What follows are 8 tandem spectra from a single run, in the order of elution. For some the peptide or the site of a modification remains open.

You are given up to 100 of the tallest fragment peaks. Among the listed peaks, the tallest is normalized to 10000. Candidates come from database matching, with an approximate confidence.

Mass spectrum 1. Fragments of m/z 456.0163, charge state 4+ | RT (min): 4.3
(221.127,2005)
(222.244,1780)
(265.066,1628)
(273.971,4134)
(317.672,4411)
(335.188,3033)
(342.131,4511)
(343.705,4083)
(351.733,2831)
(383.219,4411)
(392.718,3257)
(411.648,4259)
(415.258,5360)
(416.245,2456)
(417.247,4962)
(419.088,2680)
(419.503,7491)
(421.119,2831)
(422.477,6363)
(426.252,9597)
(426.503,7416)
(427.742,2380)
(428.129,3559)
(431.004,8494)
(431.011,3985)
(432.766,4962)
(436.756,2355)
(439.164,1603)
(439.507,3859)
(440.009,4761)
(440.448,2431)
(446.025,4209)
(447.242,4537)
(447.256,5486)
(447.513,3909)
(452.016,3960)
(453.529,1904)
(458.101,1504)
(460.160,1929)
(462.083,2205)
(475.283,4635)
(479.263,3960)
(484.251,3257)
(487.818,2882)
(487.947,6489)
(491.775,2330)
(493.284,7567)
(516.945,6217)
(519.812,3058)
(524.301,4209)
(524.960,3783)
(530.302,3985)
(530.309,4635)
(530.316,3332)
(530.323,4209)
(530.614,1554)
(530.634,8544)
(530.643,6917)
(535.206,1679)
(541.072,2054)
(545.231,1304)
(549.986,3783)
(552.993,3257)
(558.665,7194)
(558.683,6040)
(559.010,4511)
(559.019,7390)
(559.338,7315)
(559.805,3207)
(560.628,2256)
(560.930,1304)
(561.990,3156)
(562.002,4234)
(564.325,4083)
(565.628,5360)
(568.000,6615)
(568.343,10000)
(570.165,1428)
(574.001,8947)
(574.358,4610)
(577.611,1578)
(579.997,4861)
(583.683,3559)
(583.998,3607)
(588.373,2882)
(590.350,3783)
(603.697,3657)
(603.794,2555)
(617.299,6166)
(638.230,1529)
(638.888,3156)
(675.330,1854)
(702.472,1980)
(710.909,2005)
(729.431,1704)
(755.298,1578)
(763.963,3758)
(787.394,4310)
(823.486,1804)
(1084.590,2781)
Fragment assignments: -
Suggested sequence: no confident match

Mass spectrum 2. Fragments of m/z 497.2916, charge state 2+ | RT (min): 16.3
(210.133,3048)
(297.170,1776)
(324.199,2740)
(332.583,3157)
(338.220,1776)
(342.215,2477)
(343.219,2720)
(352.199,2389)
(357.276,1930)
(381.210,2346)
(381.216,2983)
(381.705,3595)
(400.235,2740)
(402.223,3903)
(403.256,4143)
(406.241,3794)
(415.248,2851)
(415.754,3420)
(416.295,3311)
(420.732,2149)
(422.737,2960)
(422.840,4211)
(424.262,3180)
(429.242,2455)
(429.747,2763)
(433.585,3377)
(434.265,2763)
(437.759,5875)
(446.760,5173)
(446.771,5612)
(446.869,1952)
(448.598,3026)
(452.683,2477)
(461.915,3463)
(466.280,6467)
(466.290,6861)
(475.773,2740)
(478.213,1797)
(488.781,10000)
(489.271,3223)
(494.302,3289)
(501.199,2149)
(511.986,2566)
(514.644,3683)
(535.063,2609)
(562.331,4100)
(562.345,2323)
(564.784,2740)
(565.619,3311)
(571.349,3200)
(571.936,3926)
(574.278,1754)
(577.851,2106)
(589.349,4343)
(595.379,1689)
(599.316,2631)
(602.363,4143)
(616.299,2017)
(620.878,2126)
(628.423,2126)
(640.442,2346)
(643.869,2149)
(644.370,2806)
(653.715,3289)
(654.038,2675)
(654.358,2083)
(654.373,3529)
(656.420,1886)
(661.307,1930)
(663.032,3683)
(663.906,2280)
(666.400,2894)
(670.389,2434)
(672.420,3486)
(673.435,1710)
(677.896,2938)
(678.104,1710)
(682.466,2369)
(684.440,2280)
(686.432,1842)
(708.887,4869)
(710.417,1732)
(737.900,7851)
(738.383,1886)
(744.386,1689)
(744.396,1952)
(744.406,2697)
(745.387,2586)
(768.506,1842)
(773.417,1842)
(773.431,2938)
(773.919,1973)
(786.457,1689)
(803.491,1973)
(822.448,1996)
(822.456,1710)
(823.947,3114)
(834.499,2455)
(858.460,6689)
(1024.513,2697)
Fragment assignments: -
Suggested sequence: none found

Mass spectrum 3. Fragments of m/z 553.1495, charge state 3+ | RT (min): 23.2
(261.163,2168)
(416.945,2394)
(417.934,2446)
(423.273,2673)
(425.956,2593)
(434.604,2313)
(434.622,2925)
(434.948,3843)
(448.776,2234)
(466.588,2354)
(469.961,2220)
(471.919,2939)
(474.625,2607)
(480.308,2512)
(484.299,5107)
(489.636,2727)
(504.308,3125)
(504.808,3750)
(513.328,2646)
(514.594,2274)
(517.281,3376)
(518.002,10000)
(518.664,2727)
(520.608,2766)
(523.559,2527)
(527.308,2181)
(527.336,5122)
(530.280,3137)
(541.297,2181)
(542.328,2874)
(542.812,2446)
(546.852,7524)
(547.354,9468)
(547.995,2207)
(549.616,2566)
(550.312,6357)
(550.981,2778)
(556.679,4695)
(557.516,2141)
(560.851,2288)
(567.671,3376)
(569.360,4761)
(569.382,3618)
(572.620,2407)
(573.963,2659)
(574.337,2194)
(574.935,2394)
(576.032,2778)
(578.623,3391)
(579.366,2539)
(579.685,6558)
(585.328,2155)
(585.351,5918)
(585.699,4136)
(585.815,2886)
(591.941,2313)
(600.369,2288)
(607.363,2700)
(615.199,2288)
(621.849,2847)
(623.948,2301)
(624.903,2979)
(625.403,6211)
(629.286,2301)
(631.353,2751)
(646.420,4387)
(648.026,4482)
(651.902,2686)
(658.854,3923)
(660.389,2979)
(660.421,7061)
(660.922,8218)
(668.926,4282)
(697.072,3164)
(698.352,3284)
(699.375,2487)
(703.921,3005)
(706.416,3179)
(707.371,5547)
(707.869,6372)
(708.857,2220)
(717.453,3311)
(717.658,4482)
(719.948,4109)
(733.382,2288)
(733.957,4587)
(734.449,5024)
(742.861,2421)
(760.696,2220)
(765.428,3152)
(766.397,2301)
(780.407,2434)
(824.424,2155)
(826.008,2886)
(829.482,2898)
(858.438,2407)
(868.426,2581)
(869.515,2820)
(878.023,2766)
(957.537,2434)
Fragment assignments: -
Suggested sequence: no reliable match

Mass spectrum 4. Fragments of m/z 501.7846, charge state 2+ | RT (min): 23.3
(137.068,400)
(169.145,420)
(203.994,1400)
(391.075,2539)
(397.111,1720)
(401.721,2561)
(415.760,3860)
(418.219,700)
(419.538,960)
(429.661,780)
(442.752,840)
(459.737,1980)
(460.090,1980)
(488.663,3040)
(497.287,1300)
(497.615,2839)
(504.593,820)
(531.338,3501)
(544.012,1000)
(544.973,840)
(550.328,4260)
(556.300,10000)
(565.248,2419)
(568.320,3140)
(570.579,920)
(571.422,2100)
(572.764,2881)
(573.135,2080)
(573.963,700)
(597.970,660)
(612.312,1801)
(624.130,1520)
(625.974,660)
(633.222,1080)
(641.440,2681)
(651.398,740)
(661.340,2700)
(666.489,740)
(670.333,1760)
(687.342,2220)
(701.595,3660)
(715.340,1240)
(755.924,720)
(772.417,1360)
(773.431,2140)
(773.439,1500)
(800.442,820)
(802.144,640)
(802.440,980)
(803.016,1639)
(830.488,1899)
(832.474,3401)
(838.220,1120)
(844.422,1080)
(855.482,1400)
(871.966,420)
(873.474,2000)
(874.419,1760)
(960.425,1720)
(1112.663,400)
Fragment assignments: -
Suggested sequence: no reliable match

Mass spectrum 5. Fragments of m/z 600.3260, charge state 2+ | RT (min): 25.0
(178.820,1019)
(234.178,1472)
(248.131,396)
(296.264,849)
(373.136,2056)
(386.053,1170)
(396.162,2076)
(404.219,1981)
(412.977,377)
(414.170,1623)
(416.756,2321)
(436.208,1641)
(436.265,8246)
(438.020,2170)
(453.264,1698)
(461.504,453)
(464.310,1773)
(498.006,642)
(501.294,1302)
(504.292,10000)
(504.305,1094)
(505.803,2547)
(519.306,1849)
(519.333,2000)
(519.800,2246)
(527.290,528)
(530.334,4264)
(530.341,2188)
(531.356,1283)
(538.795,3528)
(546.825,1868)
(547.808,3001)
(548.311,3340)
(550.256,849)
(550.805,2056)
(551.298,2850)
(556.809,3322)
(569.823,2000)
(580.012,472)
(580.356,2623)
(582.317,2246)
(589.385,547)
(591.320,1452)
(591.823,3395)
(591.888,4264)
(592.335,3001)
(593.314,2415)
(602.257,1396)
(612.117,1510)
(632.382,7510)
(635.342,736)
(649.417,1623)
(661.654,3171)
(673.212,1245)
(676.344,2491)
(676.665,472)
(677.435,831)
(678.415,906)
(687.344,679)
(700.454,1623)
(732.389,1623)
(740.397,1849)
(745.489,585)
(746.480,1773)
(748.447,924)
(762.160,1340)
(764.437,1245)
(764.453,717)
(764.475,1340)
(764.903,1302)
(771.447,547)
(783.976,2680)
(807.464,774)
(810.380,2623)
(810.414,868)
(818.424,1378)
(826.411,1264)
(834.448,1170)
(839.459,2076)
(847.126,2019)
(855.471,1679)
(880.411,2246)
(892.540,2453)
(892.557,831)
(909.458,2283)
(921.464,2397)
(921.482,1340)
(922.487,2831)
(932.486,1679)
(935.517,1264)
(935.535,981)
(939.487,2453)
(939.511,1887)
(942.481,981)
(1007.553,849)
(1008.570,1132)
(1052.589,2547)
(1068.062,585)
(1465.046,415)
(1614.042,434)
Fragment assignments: 436.208 [y4] | 826.411 [y7] | 939.487 [y8] | 1052.589 [y9] | 530.341 [b4] | 764.453 [b6] | 892.540 [b7] | 1007.553 [b8] | 504.292 [b8(2+)] | 547.808 [b9(2+)] | 921.482 [y8-18] | 922.487 [y8-17] | 538.795 [b9-18(2+)] | 591.320 [precursor-18(2+)] | 591.823 [precursor-17(2+)] | 548.311 [b9(2+) isotope]
Suggested sequence: FLLRFSKDSS
Confidence in the match: 0.98
Could also be: -
Mods: none; Elemental formula: C55H86N14O16; Intensity explained: 23%; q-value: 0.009; Protein match: Cytosol aminopeptidase (Lap3, Q9CPY7); Location: 510-519

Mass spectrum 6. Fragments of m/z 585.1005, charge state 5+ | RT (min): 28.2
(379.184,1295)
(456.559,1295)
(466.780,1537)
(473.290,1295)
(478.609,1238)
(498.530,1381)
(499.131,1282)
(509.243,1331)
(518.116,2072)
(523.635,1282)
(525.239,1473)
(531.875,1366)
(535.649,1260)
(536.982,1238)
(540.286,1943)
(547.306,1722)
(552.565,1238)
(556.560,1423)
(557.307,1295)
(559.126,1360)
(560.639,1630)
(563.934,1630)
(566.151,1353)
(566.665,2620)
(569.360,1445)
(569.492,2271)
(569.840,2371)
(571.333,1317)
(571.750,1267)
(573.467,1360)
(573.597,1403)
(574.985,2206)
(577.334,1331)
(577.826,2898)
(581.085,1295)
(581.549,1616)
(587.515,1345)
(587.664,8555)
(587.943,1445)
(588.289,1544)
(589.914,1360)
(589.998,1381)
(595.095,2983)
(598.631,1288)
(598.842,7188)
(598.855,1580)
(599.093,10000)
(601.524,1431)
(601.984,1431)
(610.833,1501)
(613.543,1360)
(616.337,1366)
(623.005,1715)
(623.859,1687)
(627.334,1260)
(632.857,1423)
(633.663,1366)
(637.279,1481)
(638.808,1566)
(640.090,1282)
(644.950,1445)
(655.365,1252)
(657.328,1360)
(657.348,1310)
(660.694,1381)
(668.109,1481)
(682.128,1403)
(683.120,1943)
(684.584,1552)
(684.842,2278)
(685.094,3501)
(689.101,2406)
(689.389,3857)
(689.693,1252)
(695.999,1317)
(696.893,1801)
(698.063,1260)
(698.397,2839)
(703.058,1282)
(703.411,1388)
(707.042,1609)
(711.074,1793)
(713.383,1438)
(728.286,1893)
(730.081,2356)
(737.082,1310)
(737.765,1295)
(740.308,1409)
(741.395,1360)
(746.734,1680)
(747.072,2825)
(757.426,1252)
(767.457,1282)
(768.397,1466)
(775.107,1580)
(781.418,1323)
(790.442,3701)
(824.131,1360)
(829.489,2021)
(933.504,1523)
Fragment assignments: -
Suggested sequence: unidentified

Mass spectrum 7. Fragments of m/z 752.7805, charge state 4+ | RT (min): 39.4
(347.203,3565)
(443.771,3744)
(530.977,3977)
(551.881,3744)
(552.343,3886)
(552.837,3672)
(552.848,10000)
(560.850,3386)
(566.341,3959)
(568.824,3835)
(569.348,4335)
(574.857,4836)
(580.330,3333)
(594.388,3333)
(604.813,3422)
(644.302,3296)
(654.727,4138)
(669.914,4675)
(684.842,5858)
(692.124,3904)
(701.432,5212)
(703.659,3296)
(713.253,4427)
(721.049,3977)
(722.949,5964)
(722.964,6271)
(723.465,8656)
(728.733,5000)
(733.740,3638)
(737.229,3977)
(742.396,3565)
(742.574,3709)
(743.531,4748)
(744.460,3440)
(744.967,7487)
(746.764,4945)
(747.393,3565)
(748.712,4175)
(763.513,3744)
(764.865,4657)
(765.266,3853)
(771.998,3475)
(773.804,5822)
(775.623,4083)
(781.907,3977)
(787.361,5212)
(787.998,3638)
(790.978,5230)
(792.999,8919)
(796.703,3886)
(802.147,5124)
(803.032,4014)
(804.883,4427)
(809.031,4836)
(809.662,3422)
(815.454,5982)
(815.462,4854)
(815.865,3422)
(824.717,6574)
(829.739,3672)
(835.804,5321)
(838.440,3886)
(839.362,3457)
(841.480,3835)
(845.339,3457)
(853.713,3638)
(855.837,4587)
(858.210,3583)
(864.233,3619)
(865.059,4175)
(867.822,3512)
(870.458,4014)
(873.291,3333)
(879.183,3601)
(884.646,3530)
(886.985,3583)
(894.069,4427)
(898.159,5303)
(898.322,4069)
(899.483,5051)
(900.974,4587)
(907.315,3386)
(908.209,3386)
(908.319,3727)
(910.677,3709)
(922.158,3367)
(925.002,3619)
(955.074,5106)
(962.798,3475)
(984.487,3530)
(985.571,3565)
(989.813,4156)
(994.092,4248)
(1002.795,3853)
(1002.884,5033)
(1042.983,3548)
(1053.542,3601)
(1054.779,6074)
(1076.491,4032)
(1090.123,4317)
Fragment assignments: -
Suggested sequence: no peptide assigned

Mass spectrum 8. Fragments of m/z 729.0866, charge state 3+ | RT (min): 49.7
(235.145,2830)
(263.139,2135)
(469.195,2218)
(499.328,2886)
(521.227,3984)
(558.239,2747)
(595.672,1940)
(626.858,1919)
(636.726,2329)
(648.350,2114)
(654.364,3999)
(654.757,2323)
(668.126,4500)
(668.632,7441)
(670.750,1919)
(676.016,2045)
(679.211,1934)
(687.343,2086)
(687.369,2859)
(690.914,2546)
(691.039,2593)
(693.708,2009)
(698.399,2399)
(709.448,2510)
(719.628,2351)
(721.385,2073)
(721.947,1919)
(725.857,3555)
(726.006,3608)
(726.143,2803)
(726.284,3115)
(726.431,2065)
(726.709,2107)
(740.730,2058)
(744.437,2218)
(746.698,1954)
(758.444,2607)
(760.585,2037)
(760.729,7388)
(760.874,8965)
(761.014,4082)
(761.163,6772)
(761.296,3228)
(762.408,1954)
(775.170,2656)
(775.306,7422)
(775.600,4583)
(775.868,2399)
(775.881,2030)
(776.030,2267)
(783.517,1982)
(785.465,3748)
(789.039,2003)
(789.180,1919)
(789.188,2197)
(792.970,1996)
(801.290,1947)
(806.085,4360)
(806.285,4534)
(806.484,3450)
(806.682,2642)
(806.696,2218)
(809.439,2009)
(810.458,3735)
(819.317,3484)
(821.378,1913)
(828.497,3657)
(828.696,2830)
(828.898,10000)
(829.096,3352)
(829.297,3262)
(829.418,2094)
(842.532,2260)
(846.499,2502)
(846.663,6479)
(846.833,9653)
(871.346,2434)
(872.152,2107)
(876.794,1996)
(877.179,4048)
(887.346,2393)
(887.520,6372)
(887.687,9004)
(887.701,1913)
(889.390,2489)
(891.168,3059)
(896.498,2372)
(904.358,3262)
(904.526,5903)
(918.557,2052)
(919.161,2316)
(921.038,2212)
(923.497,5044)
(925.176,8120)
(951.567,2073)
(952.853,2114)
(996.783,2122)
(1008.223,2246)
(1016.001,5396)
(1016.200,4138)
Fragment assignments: -
Suggested sequence: unknown

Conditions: Source organism: Mus musculus. Experimental condition: material: liver; extract: endogenous peptide extract. These are peptides measured without any protease digest. The data come from timsTOF HT.